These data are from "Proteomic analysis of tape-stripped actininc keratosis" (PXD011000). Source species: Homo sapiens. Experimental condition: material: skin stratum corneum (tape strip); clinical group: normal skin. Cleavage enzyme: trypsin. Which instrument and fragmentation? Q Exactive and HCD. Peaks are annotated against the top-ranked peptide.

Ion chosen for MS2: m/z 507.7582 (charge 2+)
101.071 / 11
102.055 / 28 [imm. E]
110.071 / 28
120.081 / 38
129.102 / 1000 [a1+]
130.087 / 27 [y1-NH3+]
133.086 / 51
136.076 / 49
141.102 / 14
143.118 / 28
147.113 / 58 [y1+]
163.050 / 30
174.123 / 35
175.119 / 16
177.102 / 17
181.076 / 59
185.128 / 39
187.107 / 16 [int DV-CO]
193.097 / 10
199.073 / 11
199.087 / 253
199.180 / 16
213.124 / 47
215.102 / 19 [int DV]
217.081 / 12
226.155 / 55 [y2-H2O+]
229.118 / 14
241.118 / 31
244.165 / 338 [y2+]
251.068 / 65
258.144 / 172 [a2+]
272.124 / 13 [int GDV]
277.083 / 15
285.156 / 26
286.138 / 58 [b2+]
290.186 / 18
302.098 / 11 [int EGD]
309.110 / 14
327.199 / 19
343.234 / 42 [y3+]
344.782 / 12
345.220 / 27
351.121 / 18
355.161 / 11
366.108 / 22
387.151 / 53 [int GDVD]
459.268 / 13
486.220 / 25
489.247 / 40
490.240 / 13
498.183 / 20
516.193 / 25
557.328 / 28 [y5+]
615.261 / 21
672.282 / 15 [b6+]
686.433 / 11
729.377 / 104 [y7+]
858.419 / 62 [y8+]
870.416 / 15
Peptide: [+57.0215]-VEGDVDVPK
Conf.: likely
Not ruled out: none